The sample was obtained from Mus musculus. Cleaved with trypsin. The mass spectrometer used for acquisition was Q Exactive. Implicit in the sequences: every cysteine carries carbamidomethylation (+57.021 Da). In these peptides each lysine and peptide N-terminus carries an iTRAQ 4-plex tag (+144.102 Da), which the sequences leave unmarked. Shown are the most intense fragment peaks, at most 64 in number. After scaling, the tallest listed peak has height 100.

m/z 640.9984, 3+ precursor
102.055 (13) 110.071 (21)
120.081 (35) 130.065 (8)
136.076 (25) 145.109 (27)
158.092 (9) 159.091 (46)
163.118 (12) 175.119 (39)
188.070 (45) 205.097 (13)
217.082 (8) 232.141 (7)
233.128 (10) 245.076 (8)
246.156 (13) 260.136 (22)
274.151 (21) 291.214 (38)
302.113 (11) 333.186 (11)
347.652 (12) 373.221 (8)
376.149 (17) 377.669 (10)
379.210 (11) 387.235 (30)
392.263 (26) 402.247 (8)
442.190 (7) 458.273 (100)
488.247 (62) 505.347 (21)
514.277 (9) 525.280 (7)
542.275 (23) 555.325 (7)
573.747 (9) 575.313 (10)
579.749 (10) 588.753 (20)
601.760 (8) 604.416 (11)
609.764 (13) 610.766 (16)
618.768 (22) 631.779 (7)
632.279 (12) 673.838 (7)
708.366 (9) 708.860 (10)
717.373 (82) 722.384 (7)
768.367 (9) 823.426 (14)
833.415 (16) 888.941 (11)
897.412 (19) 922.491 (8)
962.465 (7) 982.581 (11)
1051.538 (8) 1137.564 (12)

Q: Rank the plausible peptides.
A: DLDPEREVTFLEASR 99%

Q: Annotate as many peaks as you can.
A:
E immonium 102.055
F immonium 120.081
whole tag 145.109
y1-NH3 158.092
y1 175.119
a1 232.141
b1 260.136
y3 333.186
b2 373.221
b3 488.247
y5 575.313
b10^2 673.838
y12-H2O^2 708.366
y12-NH3^2 708.860
y12^2 717.373
y6 722.384
y7 823.426
y8 922.491
y9 1051.538

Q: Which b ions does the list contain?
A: b1, b2, b3 and b10.